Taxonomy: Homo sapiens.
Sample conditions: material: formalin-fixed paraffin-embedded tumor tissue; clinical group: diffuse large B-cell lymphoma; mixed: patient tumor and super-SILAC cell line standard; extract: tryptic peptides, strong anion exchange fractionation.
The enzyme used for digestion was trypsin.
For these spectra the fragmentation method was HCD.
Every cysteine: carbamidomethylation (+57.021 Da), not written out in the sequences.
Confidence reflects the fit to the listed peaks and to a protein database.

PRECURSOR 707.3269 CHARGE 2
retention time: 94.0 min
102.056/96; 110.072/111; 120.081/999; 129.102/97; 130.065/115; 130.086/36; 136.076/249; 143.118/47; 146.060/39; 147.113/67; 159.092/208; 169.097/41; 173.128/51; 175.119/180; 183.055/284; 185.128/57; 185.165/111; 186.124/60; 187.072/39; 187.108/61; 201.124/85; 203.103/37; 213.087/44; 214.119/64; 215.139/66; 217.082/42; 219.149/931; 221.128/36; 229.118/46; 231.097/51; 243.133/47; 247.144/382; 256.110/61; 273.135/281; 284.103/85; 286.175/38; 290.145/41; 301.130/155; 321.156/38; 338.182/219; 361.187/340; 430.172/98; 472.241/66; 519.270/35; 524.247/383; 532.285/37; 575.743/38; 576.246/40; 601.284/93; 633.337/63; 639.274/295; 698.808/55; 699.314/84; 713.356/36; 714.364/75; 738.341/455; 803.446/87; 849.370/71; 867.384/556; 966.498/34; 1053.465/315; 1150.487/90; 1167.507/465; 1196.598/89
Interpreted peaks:
175.119,y1 +R
338.182,y2 +Y
524.247,y4 +GE
639.274,y5 +D
738.341,y6 +V
867.384,y7 +Q[Deamidated]
1053.465,y8 +W
1167.507,y9 +N
247.144,b2 +FV
361.187,b3 +N
321.156,y2-NH3
849.370,y7-H2O
1150.487,y9-NH3
575.743,y9-NH3++
219.149,a2
698.808,p-NH3++
186.124,internal-VN-CO
187.072,internal-GE
201.124,internal-Q[Deamidated]V-CO
214.119,internal-VN
229.118,internal-Q[Deamidated]V
273.135,internal-NW-CO
301.130,internal-NW
430.172,internal-NWQ[Deamidated]
102.056,imm. E
120.081,imm. F
136.076,imm. Y
159.092,imm. W
576.246,y9-NH3++ M+1
699.314,p-NH3++ M+1
Best hit: FVNWQ[Deamidated]VDGEYR
ID confidence: almost certain, 99%
Theoretical neutral mass: 1412.6361 Da
Mass error: +2.2 ppm
Share of listed intensity explained: 76%
Bonds covered: 8 of 10
From protein: Mitochondrial import receptor subunit TOM40 homolog (TOMM40, O96008)
Residues: 185-195